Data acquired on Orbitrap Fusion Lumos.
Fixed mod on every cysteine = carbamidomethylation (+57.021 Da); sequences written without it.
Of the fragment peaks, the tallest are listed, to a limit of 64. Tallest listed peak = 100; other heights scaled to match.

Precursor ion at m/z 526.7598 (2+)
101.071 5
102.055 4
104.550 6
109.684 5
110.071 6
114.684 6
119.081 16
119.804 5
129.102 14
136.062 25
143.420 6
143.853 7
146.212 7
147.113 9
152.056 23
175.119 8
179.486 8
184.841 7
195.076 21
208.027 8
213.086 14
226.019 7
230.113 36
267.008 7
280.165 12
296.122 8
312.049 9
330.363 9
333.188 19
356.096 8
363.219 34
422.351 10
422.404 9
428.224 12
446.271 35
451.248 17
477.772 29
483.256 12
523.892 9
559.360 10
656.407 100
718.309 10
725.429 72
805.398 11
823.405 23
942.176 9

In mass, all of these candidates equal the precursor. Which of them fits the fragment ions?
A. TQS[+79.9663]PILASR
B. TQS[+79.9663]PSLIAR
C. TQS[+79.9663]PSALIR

Selected: A, TQS[+79.9663]PILASR. Tally of matched b and y ions: 7 for A, 5 for B and 5 for C.

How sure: 0.99
Interpreted peaks: 175.119 is y1, 333.188 is y3, 446.271 is y4, 559.360 is y5, 656.407 is y6, 823.405 is y7, 230.113 is b2, 725.429 is y7-H3PO4, 805.398 is y7-H2O, 363.219 is y7-H3PO4 2+, 213.086 is b2-NH3, 477.772 is precursor-H3PO4 2+, 101.071 is imm Q